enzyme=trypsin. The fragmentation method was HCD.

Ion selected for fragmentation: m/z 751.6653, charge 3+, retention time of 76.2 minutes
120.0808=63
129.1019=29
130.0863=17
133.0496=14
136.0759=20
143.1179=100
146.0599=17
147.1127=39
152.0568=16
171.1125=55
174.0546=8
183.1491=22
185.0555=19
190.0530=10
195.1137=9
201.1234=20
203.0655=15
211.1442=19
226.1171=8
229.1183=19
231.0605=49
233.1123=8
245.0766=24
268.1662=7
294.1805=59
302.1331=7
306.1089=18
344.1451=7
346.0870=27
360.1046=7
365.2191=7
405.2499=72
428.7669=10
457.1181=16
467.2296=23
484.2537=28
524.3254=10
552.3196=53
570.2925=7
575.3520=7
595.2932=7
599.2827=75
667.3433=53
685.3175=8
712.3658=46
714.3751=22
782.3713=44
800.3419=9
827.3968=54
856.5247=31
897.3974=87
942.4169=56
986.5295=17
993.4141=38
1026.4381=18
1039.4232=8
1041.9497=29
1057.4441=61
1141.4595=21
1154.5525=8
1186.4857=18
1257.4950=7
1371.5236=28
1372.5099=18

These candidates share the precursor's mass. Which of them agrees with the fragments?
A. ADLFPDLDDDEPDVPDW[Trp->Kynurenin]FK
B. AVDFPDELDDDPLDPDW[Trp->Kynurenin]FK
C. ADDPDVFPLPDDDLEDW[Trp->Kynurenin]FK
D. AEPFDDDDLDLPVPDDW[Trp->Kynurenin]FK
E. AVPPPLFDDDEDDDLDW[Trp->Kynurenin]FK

Candidate E. Matched b and y ions by option: 4 for A, 6 for B, 5 for C, 4 for D and 15 for E.

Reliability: 90%
Peak annotations:
  147.1127 y1 +K
  294.1805 y2 +F
  484.2537 y3 +W[Trp->Kynurenin]
  599.2827 y4 +D
  712.3658 y5 +L
  827.3968 y6 +D
  942.4169 y7 +D
  1057.4441 y8 +D
  1186.4857 y9 +E
  993.4141 y16^2+
  1041.9497 y17^2+ +P
  171.1125 b2 +AV
  268.1662 b3 +P
  365.2191 b4 +P
  575.3520 b6 +PL
  129.1019 y1-H2O
  130.0863 y1-NH3
  467.2296 y3-NH3
  1039.4232 y8-H2O
  143.1179 a2
  183.1491 int(PL-CO)
  195.1137 int(PP)
  201.1234 int(DL-CO)
  203.0655 int(DD-CO)
  211.1442 int(PL)
  229.1183 int(DL)
  231.0605 int(DD)
  245.0766 int(DE)
  306.1089 int(DW[Trp->Kynurenin])
  344.1451 int(DDL)
  346.0870 int(DDD)
  360.1046 int(DDE)
  405.2499 int(PPPL)
  552.3196 int(PPPLF)
  570.2925 int(PPLFD)
  667.3433 int(PPPLFD)
  685.3175 int(PPLFDD)
  120.0808 F immonium